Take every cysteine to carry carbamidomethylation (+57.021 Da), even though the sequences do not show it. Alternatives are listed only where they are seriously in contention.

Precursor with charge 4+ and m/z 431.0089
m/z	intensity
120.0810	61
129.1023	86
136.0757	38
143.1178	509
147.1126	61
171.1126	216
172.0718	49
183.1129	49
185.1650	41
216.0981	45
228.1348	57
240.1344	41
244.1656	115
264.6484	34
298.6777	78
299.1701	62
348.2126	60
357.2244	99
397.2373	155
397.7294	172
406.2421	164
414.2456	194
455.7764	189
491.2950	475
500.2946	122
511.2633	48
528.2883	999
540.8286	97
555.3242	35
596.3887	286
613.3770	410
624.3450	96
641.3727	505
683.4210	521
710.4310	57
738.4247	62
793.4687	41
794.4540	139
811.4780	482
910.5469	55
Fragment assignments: y_1 147.1126; y_2 244.1656; y_5 596.3887; y_6 683.4210; y_9++ 491.2950; y_10++ 540.8286; b_3 357.2244; b_4 414.2456; b_5 528.2883; b_5++ 264.6484; b_6 641.3727; b_8 811.4780; b_8++ 406.2421; b_9 910.5469; b_9++ 455.7764; y_1-H2O 129.1023; b_5-NH3 511.2633; b_6-NH3 624.3450; b_8-H2O 793.4687; b_8-NH3 794.4540; b_8-H2O++ 397.2373; b_8-NH3++ 397.7294; a_5 500.2946; a_6 613.3770; int LG-CO 143.1178; int LG 171.1126; int GN 172.0718; int QS 216.0981; int NL 228.1348; int AVQ 299.1701
First choice: RSLGNLVAVQSPRVPK
Certainty: confident
Modifications: none; Precursor error: -2.5 ppm; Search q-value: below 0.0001; Protein: Rho GTPase-activating protein 190 isoform X1 (LOC113498072, A0A7E5VZJ4); Location: 1271-1286; Observed mass: 1720.006 Da

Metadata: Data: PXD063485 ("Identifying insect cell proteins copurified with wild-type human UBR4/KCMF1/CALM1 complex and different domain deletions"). Sampled organism(s): Trichoplusia ni. Conditions of this sample: strain: High Five cells; material: purified recombinant human UBR4/KCMF1/CALM1 complex with copurified insect proteins; extract: HisTrap affinity and size-exclusion purification. The peptides result from digestion with trypsin. MS instrument: Orbitrap Exploris 480 | fragmentation: HCD.